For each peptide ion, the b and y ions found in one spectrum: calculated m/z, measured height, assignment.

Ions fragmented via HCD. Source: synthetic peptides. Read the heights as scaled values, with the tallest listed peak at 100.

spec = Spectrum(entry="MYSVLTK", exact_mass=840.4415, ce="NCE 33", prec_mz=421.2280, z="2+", msms=[(147.113, 80, "y1"), (248.160, 100, "y2"), (295.111, 13, "b2"), (361.245, 62, "y3"), (460.313, 14, "y4"), (547.345, 83, "y5"), (710.408, 44, "y6")])

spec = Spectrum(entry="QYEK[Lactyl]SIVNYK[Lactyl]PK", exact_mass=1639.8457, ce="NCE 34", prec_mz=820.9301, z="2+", msms=[(147.113, 24, "y1"), (244.166, 100, "y2"), (292.129, 17, "b2"), (421.172, 24, "b3"), (444.282, 41, "y3"), (607.345, 17, "y4"), (621.288, 3, "b4"), (721.388, 37, "y5"), (820.456, 49, "y6"), (933.540, 28, "y7"), (1020.572, 66, "y8"), (1197.579, 13, "b9"), (1220.688, 21, "y9"), (1349.731, 17, "y10")])

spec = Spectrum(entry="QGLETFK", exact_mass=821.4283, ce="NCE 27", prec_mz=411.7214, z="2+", msms=[(147.113, 69, "y1"), (186.087, 6, "b2"), (294.181, 51, "y2"), (299.171, 3, "b3"), (319.181, 10, "y5^2"), (347.692, 2, "y6^2"), (395.229, 100, "y3"), (524.271, 73, "y4"), (637.356, 24, "y5"), (676.330, 7, "b6"), (694.377, 27, "y6")])

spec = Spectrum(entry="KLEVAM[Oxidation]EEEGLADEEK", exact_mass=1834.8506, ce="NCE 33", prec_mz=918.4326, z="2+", msms=[(147.113, 100, "y1"), (276.155, 46, "y2"), (371.229, 47, "b3"), (470.297, 41, "b4"), (520.225, 44, "y4"), (591.262, 52, "y5"), (761.368, 59, "y7"), (1075.498, 48, "b9"), (1148.495, 55, "y10"), (1295.531, 61, "y11"), (1366.568, 54, "y12")])

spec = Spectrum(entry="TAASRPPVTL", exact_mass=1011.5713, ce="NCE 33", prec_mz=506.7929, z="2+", msms=[(132.102, 17, "y1"), (173.092, 42, "b2"), (233.150, 25, "y2"), (244.129, 4, "b3"), (292.661, 5, "b6^2"), (341.188, 2, "b7^2"), (390.722, 1, "b8^2"), (429.271, 1, "y4"), (487.262, 13, "b5"), (526.324, 17, "y5"), (682.425, 5, "y6"), (769.457, 28, "y7"), (780.436, 27, "b8"), (840.494, 100, "y8"), (881.484, 9, "b9"), (911.531, 11, "y9")])

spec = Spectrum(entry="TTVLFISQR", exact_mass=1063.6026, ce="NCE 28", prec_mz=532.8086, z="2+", msms=[(203.103, 25, "b2"), (302.171, 21, "b3"), (303.178, 5, "y2"), (325.685, 2, "y5^2"), (382.227, 2, "y6^2"), (390.210, 24, "y3"), (415.255, 10, "b4"), (431.761, 3, "y7^2"), (503.294, 40, "y4"), (562.324, 3, "b5"), (650.362, 100, "y5"), (763.446, 82, "y6"), (862.515, 49, "y7"), (963.562, 2, "y8")])

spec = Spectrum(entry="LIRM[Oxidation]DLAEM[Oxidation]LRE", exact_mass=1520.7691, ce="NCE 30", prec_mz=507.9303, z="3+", msms=[(148.060, 31, "y1"), (227.175, 9, "b2"), (282.644, 4, "y4^2"), (304.162, 16, "y2"), (323.173, 75, "b5^2"), (347.165, 5, "y5^2"), (379.715, 12, "b6^2"), (382.684, 9, "y6^2"), (383.277, 3, "b3"), (415.234, 5, "b7^2"), (417.246, 32, "y3"), (439.226, 3, "y7^2"), (479.755, 4, "b8^2"), (564.281, 54, "y4"), (645.339, 96, "b5"), (648.308, 37, "y10^2"), (687.865, 3, "b11^2"), (693.324, 100, "y5"), (704.850, 26, "y11^2"), (758.423, 37, "b6"), (764.361, 82, "y6"), (829.460, 25, "b7"), (877.445, 4, "y7"), (958.503, 7, "b8")])

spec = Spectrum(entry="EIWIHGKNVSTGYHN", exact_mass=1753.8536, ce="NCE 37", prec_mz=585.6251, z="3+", msms=[(133.061, 82, "y1"), (243.134, 17, "b2"), (270.120, 100, "y2"), (296.130, 3, "y5^2"), (429.213, 15, "b3"), (433.183, 10, "y3"), (490.204, 20, "y4"), (538.760, 7, "y10^2"), (591.252, 30, "y5"), (607.289, 53, "y11^2"), (663.831, 9, "y12^2"), (678.284, 50, "y6"), (736.378, 7, "b6"), (756.871, 6, "y13^2"), (777.353, 16, "y7"), (891.396, 10, "y8"), (1019.490, 5, "y9"), (1076.512, 19, "y10")])